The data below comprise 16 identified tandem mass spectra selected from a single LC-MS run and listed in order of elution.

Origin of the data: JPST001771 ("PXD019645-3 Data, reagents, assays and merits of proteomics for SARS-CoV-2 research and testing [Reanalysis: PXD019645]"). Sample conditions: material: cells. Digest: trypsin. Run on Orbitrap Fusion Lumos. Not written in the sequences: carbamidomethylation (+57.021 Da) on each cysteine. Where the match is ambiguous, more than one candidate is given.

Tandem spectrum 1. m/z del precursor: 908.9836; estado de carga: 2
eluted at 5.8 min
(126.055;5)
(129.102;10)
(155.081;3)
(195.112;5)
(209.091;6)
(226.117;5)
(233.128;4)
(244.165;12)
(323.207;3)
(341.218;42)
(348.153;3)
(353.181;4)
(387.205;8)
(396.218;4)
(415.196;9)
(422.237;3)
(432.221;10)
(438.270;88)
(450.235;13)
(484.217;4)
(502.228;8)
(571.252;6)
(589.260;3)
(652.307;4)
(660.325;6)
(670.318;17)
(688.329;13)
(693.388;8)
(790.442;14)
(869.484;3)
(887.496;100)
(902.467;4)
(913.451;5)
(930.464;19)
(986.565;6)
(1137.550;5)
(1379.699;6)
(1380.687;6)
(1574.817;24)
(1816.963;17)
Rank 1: NKPGPYSSVPPPSAPPPK
Conf.: highly likely, 90%
Alternative assignments: nothing close
Cleavages seen: 8 of 17; Observed mass: 1815.953 Da
Peak assignments:
- 129.102: y1-H2O
- 155.081: internal PG
- 195.112: internal PP
- 226.117: b2-NH3
- 244.165: y2
- 323.207: y3-H2O
- 341.218: y3
- 348.153: internal PYS
- 353.181: internal PPSA
- 415.196: internal PGPY
- 438.270: y4
- 450.235: internal PPPSA
- 502.228: internal PGPYS
- 589.260: internal PGPYSS
- 693.388: y7
- 790.442: y8
- 869.484: y9-H2O
- 887.496: y9
- 902.467: a9
- 930.464: b9
- 986.565: y10
- 1379.699: b14
- 1574.817: y16
- 1816.963: prec

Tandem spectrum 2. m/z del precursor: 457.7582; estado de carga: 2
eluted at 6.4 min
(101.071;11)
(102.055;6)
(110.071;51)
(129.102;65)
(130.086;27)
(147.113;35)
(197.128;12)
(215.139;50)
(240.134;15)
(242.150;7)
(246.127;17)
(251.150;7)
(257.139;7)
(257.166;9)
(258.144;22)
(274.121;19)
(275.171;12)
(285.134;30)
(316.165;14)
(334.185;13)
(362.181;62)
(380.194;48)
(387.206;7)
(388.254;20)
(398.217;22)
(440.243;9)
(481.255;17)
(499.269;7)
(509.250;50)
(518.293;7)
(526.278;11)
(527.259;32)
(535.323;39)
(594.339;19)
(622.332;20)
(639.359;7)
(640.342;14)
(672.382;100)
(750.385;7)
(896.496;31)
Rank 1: ELHFLQK
Conf.: almost certain, 99%
Alternative assignments: nothing close
Cleavages seen: 5 of 6; Observed mass: 913.502 Da
Peak assignments:
- 101.071: imm Q
- 102.055: a1
- 110.071: imm H
- 129.102: y1-H2O
- 130.086: y1-NH3
- 147.113: y1
- 215.139: a2
- 242.150: internal LQ
- 251.150: internal LH
- 257.139: internal HF-CO
- 258.144: y2-NH3
- 275.171: y2
- 285.134: internal HF
- 362.181: b3-H2O
- 380.194: b3
- 388.254: y3
- 398.217: internal LHF
- 499.269: a4
- 509.250: b4-H2O
- 518.293: y4-NH3
- 526.278: internal HFLQ
- 527.259: b4
- 535.323: y4
- 622.332: b5-H2O
- 640.342: b5
- 672.382: y5
- 750.385: b6-H2O

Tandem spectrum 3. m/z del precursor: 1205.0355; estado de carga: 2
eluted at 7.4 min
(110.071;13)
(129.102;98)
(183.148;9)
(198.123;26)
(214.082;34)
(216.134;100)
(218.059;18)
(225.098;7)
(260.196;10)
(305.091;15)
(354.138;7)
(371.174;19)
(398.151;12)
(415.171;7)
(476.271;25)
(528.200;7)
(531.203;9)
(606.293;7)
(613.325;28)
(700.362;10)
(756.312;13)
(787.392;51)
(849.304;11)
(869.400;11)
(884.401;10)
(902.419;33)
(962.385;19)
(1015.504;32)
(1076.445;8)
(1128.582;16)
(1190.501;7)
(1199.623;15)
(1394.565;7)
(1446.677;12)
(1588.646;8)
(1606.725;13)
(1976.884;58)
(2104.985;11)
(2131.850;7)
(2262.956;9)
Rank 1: GCSKPLCCSCALLDSSHSELK
Conf.: almost certain, 99%
Alternative assignments: nothing close
Cleavages seen: 15 of 20; Observed mass: 2408.056 Da
Peak assignments:
- 110.071: imm H
- 129.102: y1-H2O
- 198.123: internal SK-H2O
- 216.134: internal SK
- 218.059: b2
- 225.098: internal SH
- 260.196: y2
- 305.091: b3
- 354.138: internal HSE
- 371.174: internal PLC
- 415.171: b4-H2O
- 476.271: y4
- 531.203: internal PLCC
- 613.325: y5
- 700.362: y6
- 787.392: y7
- 884.401: y8-H2O
- 902.419: y8
- 1015.504: y9
- 1128.582: y10
- 1199.623: y11
- 1394.565: b12
- 1446.677: y13
- 1606.725: y14
- 1976.884: y17
- 2104.985: y18
- 2131.850: b19-H2O
- 2262.956: b20

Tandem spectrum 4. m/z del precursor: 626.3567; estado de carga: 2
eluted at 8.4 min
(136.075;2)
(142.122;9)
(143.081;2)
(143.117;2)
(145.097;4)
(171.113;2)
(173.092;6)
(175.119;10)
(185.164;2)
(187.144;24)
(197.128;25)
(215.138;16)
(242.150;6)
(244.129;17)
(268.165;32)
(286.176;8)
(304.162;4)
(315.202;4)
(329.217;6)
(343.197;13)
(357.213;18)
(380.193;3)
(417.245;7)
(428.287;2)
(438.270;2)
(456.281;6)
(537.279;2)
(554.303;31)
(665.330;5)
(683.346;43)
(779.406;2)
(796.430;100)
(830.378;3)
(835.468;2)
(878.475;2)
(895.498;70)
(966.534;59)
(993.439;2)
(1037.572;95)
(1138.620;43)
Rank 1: ITAAVIEHLER
Conf.: almost certain, 99%
Alternative assignments: nothing close
Cleavages seen: 10 of 10; Observed mass: 1250.699 Da
Peak assignments:
- 143.081: internal AA
- 143.117: internal AV-CO
- 145.097: internal TA-CO
- 171.113: internal AV
- 173.092: internal TA
- 175.119: y1
- 187.144: a2
- 197.128: b2-H2O
- 215.138: b2
- 242.150: internal AAV
- 244.129: internal TAA
- 268.165: b3-H2O
- 286.176: b3
- 304.162: y2
- 329.217: a4
- 343.197: internal TAAV
- 357.213: b4
- 380.193: internal IEH
- 417.245: y3
- 428.287: a5
- 438.270: b5-H2O
- 456.281: b5
- 537.279: y4-NH3
- 554.303: y4
- 665.330: y5-H2O
- 683.346: y5
- 779.406: y6-NH3
- 796.430: y6
- 835.468: b8
- 878.475: y7-NH3
- 895.498: y7
- 966.534: y8
- 1037.572: y9
- 1138.620: y10

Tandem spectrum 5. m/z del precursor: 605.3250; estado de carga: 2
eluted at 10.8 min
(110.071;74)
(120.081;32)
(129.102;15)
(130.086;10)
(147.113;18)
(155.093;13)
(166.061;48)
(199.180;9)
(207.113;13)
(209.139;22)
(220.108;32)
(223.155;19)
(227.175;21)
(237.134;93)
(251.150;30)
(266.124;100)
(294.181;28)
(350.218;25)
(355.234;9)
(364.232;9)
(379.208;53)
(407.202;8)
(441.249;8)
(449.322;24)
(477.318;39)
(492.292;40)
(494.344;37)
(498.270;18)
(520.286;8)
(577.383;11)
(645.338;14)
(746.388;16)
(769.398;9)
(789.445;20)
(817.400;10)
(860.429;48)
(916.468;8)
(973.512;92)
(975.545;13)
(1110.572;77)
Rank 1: VHLNTFGFFK
Conf.: almost certain, 99%
Alternative assignments: nothing close
Cleavages seen: 9 of 9; Observed mass: 1208.635 Da
Peak assignments:
- 110.071: imm H
- 120.081: imm F
- 129.102: y1-H2O
- 130.086: y1-NH3
- 147.113: y1
- 209.139: a2
- 223.155: internal HL-CO
- 237.134: b2
- 251.150: internal HL
- 294.181: y2
- 350.218: b3
- 441.249: y3
- 498.270: y4
- 645.338: y5
- 746.388: y6
- 769.398: b7
- 860.429: y7
- 916.468: b8
- 973.512: y8
- 1110.572: y9

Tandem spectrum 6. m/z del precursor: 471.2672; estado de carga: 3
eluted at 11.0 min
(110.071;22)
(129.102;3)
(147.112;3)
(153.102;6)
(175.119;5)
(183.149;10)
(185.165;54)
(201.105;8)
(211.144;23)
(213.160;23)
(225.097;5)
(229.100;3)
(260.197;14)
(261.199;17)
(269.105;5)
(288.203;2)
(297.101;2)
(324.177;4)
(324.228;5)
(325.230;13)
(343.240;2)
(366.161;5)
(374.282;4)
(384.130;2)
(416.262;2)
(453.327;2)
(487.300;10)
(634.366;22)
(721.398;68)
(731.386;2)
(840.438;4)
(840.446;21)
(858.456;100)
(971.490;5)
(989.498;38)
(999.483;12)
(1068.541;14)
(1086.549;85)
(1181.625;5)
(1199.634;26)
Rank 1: IVLPMHSFAQLR
Conf.: almost certain, 99%
Alternative assignments: nothing close
Cleavages seen: 10 of 11; Observed mass: 1410.780 Da
Peak assignments:
- 110.071: imm H
- 175.119: y1
- 183.149: internal LP-CO
- 185.165: a2
- 201.105: internal PM-CO
- 211.144: internal LP
- 213.160: b2
- 225.097: internal HS
- 229.100: internal PM
- 269.105: internal MH
- 288.203: y2
- 366.161: internal PMH
- 416.262: y3
- 487.300: y4
- 634.366: y5
- 721.398: y6
- 840.446: y7-H2O
- 858.456: y7
- 971.490: y8-H2O
- 989.498: y8
- 1068.541: y9-H2O
- 1086.549: y9
- 1181.625: y10-H2O
- 1199.634: y10

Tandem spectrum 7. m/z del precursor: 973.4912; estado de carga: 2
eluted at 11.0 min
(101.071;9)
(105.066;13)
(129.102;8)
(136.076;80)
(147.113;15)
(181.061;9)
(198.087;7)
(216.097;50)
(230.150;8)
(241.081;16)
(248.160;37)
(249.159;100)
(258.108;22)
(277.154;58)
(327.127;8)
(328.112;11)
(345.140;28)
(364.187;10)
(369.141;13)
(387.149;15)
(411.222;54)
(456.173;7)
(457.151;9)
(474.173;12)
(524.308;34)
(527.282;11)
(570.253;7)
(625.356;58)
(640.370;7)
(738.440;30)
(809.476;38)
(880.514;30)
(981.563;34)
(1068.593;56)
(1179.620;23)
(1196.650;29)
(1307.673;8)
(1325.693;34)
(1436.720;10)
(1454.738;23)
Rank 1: YLSQEEQSTAALTLYTK
Conf.: almost certain, 99%
Alternative assignments: nothing close
Cleavages seen: 15 of 16; Observed mass: 1944.968 Da
Peak assignments:
- 101.071: imm Q
- 129.102: y1-H2O
- 136.076: imm Y
- 147.113: y1
- 198.087: internal SQ-H2O
- 216.097: internal SQ
- 230.150: y2-H2O
- 248.160: y2
- 249.159: a2
- 258.108: internal QE
- 277.154: b2
- 345.140: internal SQE
- 364.187: b3
- 369.141: internal QEE-H2O
- 387.149: internal QEE
- 411.222: y3
- 524.308: y4
- 625.356: y5
- 738.440: y6
- 809.476: y7
- 880.514: y8
- 981.563: y9
- 1068.593: y10
- 1179.620: y11-NH3
- 1196.650: y11
- 1307.673: y12-H2O
- 1325.693: y12
- 1436.720: y13-H2O
- 1454.738: y13

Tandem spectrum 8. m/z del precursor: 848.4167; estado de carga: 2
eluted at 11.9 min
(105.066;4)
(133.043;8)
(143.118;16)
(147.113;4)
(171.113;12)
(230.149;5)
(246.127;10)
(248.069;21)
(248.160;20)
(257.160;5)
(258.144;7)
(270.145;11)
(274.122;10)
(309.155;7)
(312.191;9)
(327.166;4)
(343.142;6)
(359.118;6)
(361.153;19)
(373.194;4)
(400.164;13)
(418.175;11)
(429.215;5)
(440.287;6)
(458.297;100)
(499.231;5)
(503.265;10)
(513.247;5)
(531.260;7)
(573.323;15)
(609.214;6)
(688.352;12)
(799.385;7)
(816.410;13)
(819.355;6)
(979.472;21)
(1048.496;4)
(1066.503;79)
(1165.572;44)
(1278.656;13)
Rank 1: GLSCLVSYQDDPLTK
Conf.: almost certain, 99%
Alternative assignments: nothing close
Cleavages seen: 12 of 14; Observed mass: 1694.819 Da
Peak assignments:
- 133.043: imm C(cam)
- 143.118: a2
- 147.113: y1
- 171.113: b2
- 230.149: a3
- 246.127: internal CL-CO
- 248.069: internal SC
- 248.160: y2
- 258.144: b3
- 274.122: internal CL
- 312.191: internal PLT
- 343.142: internal LSC-H2O
- 359.118: internal QDD
- 361.153: internal LSC
- 400.164: b4-H2O
- 418.175: b4
- 440.287: y4-H2O
- 458.297: y4
- 503.265: a5
- 513.247: b5-H2O
- 531.260: b5
- 573.323: y5
- 688.352: y6
- 799.385: y7-NH3
- 816.410: y7
- 979.472: y8
- 1048.496: y9-H2O
- 1066.503: y9
- 1165.572: y10
- 1278.656: y11

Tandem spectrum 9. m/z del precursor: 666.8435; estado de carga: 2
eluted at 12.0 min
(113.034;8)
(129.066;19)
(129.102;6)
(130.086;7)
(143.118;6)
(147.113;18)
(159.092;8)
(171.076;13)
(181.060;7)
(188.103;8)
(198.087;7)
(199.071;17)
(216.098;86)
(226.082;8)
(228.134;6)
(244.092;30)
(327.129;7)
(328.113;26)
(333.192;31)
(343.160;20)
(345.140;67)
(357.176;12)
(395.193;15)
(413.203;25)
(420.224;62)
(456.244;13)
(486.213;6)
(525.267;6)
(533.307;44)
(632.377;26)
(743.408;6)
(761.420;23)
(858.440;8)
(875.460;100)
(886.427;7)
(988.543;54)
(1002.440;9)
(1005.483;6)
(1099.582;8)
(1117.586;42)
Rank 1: TNEINEVLSWK
Conf.: almost certain, 99%
Alternative assignments: nothing close
Cleavages seen: 9 of 10; Observed mass: 1331.672 Da
Peak assignments:
- 129.102: y1-H2O
- 130.086: y1-NH3
- 147.113: y1
- 159.092: imm W
- 188.103: a2
- 198.087: b2-H2O
- 199.071: b2-NH3
- 216.098: b2
- 226.082: internal NE-H2O
- 228.134: internal IN
- 244.092: internal NE
- 327.129: b3-H2O
- 328.113: b3-NH3
- 333.192: y2
- 343.160: internal NEV
- 345.140: b3
- 357.176: internal NEI
- 420.224: y3
- 456.244: internal INEV
- 533.307: y4
- 632.377: y5
- 743.408: y6-H2O
- 761.420: y6
- 858.440: y7-NH3
- 875.460: y7
- 988.543: y8
- 1099.582: y9-H2O
- 1117.586: y9

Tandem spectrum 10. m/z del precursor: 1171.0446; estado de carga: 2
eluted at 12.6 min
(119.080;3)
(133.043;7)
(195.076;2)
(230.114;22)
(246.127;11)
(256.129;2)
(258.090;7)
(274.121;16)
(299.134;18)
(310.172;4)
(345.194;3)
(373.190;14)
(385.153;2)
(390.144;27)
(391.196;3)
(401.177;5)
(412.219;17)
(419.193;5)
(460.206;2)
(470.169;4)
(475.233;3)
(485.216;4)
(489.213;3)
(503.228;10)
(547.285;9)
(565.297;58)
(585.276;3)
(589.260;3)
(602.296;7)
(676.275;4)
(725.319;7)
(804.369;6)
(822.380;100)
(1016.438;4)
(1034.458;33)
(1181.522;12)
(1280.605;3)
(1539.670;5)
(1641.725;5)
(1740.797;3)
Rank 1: TQCIVVTGSDVFPDPCPGTYK
Conf.: almost certain, 99%
Alternative assignments: nothing close
Cleavages seen: 12 of 20; Observed mass: 2340.075 Da
Peak assignments:
- 133.043: imm C(cam)
- 230.114: b2
- 246.127: internal CI-CO
- 256.129: internal PGT
- 258.090: internal PC
- 274.121: internal CI
- 310.172: y2
- 373.190: internal CIV
- 390.144: b3
- 419.193: internal PGTY
- 470.169: internal PDPC
- 475.233: a4
- 485.216: b4-H2O
- 503.228: b4
- 547.285: y5-H2O
- 565.297: y5
- 585.276: b5-NH3
- 602.296: b5
- 676.275: internal PCPGTY
- 725.319: y6
- 804.369: y7-H2O
- 822.380: y7
- 1016.438: y9-H2O
- 1034.458: y9
- 1181.522: y10
- 1280.605: y11
- 1539.670: y14

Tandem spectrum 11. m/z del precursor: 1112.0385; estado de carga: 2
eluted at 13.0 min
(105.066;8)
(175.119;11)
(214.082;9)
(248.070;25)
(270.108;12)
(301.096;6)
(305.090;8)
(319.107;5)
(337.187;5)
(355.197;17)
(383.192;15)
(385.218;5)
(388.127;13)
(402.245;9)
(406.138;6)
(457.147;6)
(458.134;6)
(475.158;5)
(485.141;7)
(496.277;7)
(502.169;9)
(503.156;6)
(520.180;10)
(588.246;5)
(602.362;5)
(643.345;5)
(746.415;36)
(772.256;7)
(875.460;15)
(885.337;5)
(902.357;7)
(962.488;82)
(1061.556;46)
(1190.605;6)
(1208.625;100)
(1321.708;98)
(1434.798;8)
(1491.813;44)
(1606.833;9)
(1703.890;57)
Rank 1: SCGTNPDGIIFVSEGSTVNLR
Conf.: almost certain, 99%
Alternative assignments: nothing close
Cleavages seen: 16 of 20; Observed mass: 2222.062 Da
Peak assignments:
- 175.119: y1
- 248.070: b2
- 270.108: internal PDG
- 301.096: internal CGT-H2O
- 305.090: b3
- 319.107: internal CGT
- 383.192: internal PDGI
- 385.218: y3-NH3
- 388.127: b4-H2O
- 402.245: y3
- 406.138: b4
- 496.277: internal PDGII
- 502.169: b5-H2O
- 503.156: b5-NH3
- 520.180: b5
- 602.362: y5
- 643.345: internal PDGIIF
- 746.415: y7
- 772.256: b8-NH3
- 875.460: y8
- 885.337: b9-NH3
- 902.357: b9
- 962.488: y9
- 1061.556: y10
- 1190.605: y11-H2O
- 1208.625: y11
- 1321.708: y12
- 1434.798: y13
- 1491.813: y14
- 1606.833: y15
- 1703.890: y16

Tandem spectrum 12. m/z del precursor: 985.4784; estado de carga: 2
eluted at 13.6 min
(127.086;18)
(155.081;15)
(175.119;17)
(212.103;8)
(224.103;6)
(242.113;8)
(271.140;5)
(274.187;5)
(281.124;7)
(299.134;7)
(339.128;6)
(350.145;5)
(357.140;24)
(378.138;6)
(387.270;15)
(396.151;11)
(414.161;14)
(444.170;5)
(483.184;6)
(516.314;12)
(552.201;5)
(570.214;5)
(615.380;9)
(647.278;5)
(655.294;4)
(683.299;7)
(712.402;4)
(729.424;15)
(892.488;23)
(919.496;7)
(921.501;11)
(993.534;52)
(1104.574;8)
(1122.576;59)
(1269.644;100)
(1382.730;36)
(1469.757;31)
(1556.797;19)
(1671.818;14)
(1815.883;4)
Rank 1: GPGSDSSLFETYNVELVR
Conf.: almost certain, 99%
Alternative assignments: nothing close
Cleavages seen: 16 of 17; Observed mass: 1968.942 Da
Peak assignments:
- 127.086: a2
- 155.081: b2
- 175.119: y1
- 212.103: b3
- 224.103: internal PGS-H2O
- 242.113: internal PGS
- 271.140: a4
- 274.187: y2
- 281.124: b4-H2O
- 299.134: b4
- 357.140: internal PGSD
- 387.270: y3
- 396.151: b5-H2O
- 414.161: b5
- 444.170: internal PGSDS
- 483.184: b6-H2O
- 516.314: y4
- 570.214: b7-H2O
- 615.380: y5
- 683.299: b8-H2O
- 712.402: y6-NH3
- 729.424: y6
- 892.488: y7
- 993.534: y8
- 1104.574: y9-H2O
- 1122.576: y9
- 1269.644: y10
- 1382.730: y11
- 1469.757: y12
- 1556.797: y13
- 1671.818: y14
- 1815.883: y16

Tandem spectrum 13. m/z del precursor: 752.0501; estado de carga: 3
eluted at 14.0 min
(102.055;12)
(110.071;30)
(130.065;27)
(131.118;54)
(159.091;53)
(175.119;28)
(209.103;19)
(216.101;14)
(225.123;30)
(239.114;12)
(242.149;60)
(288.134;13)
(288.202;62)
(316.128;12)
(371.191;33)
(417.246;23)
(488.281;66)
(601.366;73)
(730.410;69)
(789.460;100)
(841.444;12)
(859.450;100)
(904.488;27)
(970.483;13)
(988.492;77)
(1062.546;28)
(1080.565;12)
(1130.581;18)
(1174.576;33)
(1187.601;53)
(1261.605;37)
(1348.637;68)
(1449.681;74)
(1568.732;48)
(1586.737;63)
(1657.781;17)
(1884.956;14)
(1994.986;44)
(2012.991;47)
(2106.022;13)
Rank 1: LQELLAHTSSWEEELAELR
Conf.: almost certain, 99%
Alternative assignments: nothing close
Cleavages seen: 16 of 18; Observed mass: 2253.128 Da
Peak assignments:
- 102.055: imm E
- 110.071: imm H
- 159.091: imm W
- 175.119: y1
- 209.103: internal AH
- 225.123: b2-NH3
- 239.114: internal HT
- 242.149: b2
- 288.134: internal WE-CO
- 288.202: y2
- 316.128: internal WE
- 371.191: b3
- 417.246: y3
- 488.281: y4
- 601.366: y5
- 730.410: y6
- 841.444: y7-H2O
- 859.450: y7
- 970.483: y8-H2O
- 988.492: y8
- 1080.565: b10
- 1174.576: y9
- 1261.605: y10
- 1348.637: y11
- 1449.681: y12
- 1568.732: y13-H2O
- 1586.737: y13
- 1657.781: y14
- 1994.986: y17-H2O
- 2012.991: y17

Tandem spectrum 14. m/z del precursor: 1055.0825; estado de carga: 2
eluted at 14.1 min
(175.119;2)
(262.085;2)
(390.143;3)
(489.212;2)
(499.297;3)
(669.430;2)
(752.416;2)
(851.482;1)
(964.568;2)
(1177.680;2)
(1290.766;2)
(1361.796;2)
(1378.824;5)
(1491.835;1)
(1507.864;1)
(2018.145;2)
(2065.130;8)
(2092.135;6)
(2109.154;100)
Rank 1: TCQVLEALNVLVNRPNIR
Conf.: highly likely, 90%
Alternative assignments: nothing close
Cleavages seen: 7 of 17; Observed mass: 2108.150 Da
Peak assignments:
- 175.119: y1
- 262.085: b2
- 390.143: b3
- 489.212: b4
- 499.297: y4
- 752.416: y6-NH3
- 851.482: y7-NH3
- 964.568: y8-NH3
- 1177.680: y10-NH3
- 1290.766: y11-NH3
- 1361.796: y12-NH3
- 1378.824: y12
- 1507.864: y13
- 2109.154: prec

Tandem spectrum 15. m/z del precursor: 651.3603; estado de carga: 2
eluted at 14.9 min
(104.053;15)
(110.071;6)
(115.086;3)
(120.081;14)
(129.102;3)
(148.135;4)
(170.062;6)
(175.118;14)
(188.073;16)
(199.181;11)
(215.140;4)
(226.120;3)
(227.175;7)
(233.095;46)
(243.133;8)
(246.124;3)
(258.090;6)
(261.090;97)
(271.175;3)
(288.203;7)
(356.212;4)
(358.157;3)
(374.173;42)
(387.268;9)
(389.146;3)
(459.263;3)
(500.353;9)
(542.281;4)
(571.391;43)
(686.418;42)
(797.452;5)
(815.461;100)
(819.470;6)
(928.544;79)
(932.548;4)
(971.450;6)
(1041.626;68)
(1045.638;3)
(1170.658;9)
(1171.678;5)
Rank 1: MELLEDALVLR
Conf.: almost certain, 99%
Alternative assignments: nothing close
Cleavages seen: 9 of 10; Observed mass: 1300.706 Da
Peak assignments:
- 104.053: imm M
- 175.118: y1
- 199.181: internal LL-CO
- 215.140: internal EL-CO
- 227.175: internal LL
- 233.095: a2
- 243.133: internal EL
- 261.090: b2
- 271.175: y2-NH3
- 288.203: y2
- 374.173: b3
- 387.268: y3
- 500.353: y4
- 571.391: y5
- 686.418: y6
- 797.452: y7-H2O
- 815.461: y7
- 928.544: y8
- 1041.626: y9

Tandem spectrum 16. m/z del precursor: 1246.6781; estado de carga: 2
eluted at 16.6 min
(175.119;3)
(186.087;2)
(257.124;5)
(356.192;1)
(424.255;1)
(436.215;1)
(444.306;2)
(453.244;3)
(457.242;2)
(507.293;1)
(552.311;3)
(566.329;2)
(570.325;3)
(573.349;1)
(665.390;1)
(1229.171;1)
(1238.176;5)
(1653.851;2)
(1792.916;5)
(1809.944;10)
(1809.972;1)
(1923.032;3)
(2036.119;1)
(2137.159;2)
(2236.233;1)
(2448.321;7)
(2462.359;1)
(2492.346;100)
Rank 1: GQAVTLLPFFTSLTGGSLEELRR
Conf.: highly likely, 90%
Alternative assignments: nothing close
Cleavages seen: 9 of 22; Observed mass: 2491.342 Da
Peak assignments:
- 175.119: y1
- 186.087: b2
- 257.124: b3
- 356.192: b4
- 444.306: y3
- 457.242: b5
- 552.311: b6-H2O
- 570.325: b6
- 573.349: y4
- 1238.176: prec-NH3++
- 1792.916: y16-NH3
- 1809.944: y16
- 1923.032: y17
- 2036.119: y18
- 2137.159: y19
- 2236.233: y20
- 2492.346: prec